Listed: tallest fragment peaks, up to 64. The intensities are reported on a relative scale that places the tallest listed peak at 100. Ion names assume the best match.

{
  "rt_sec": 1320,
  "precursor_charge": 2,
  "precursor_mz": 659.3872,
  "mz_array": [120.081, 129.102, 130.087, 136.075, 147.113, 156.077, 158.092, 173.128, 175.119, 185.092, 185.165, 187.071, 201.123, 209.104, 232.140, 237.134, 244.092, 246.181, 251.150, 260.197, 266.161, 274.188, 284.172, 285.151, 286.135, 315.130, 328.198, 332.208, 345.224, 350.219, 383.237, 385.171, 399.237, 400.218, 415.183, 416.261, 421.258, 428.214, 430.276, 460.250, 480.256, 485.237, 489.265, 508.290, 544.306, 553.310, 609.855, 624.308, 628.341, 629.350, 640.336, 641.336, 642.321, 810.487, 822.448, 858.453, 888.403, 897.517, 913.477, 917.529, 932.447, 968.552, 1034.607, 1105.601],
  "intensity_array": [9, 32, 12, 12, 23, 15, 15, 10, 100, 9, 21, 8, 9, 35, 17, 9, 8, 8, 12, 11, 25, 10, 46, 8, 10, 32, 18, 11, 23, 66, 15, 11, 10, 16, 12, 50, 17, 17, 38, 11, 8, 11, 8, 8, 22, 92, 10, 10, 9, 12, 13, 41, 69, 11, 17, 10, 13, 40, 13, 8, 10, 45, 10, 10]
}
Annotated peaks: 129.10 y1-18; 130.09 y1-17; 147.11 y1; 185.17 a2; 266.16 y2-18; 284.17 y2; 332.21 b3-18; 350.22 b3; 383.24 y3; 400.22 int. ASLQ; 421.26 b4; 508.29 b5; 544.31 y10-18^2+; 553.31 y10^2+; 609.86 y11^2+; 810.49 y7; 897.52 y8; 917.53 b9-18; 968.55 y9; 1034.61 b10; 1105.60 y10
Plausible peptides:
1. VLHASLQSVVHK | very high, 99%
Chemical formula: C59H100N18O16 | Error: +2.6 ppm | Backbone bonds with an ion: 8 of 11 | Organism: Homo sapiens

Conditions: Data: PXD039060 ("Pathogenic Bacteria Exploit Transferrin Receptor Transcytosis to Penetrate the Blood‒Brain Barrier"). Sample organism: Homo sapiens. Sample conditions: strain: HBMEC (human brain microvascular endothelial cells). The digest was prepared with trypsin. Peptides were fragmented with HCD and the spectra were recorded on Q Exactive HF.